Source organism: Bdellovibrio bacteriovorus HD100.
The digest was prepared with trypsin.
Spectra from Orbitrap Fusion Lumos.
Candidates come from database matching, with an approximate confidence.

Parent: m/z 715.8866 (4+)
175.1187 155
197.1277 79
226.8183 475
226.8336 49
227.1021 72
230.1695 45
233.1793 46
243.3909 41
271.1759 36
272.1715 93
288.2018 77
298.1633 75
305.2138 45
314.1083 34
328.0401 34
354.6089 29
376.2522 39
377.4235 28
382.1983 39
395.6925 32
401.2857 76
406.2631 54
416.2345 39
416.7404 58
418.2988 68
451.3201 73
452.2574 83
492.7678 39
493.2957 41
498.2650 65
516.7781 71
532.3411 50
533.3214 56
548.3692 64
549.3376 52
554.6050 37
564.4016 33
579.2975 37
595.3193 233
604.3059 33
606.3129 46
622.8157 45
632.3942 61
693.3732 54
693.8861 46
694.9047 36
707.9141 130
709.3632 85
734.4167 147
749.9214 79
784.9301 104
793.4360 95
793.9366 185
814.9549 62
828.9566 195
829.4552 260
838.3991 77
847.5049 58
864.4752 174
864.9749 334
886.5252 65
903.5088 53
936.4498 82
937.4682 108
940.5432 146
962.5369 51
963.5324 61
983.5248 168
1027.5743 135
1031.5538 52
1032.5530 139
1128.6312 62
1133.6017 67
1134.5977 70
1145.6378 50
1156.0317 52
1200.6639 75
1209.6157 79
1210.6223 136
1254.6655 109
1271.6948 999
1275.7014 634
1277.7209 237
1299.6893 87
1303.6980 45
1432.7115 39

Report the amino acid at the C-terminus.
The residue is arginine (R).

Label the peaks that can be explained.
b13(2+) iso1 (864.97); b12(2+) iso1 (829.46); y5 (595.32); b12(2+) (828.96); b13(2+) (864.48); y1 (175.12); y8 (937.47); b11-NH3(2+) (784.93); b11(2+) (793.44); y2 (272.17); y6 (709.36); b10(2+) (749.92); y7 (838.40); y5(2+) (298.16); y10 iso1 (1134.60); y10 (1133.60); y4 (498.27); b9(2+) (693.37); b15(2+) (962.54); b2 (532.34); whole tag (305.21)

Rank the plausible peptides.
[+304.2071]-QVAWDRPLDLSAAPVVENPPEPR
Match probability: 99%